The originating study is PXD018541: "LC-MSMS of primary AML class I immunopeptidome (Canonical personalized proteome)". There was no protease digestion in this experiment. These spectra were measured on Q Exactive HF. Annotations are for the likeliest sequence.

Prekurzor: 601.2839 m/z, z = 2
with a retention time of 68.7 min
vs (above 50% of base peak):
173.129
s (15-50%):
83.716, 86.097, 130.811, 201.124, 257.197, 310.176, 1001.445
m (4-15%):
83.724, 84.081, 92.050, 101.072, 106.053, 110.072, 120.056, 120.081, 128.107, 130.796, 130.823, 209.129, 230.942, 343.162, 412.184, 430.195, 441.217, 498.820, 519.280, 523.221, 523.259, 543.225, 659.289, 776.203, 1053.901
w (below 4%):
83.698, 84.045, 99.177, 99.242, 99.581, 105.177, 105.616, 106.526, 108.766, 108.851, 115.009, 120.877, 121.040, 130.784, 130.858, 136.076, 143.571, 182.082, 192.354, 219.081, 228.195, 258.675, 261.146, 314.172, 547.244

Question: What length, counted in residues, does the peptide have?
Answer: 10 residues in total.

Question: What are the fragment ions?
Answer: 182.082: y1 | 310.176: y2 | 441.217: y3 | 659.289: y5 | 1001.445: y8 | 201.124: b2 | 430.195: b4 | 412.184: b4-H2O | 173.129: a2 | 219.081: int(SM) | 343.162: int(NDL) | 84.081: imm(K-NH3) | 86.097: imm(L/I) | 136.076: imm(Y)

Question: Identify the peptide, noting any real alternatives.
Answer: TVNDLSMMKY
Certainty: near certain

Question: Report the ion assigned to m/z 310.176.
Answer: Ion y2 is the peak at m/z 310.176: the last 2 residues (KY), charge 1+.

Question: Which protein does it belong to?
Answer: Carnosine N-methyltransferase (CARNMT1, Q8N4J0), residues 387 to 396.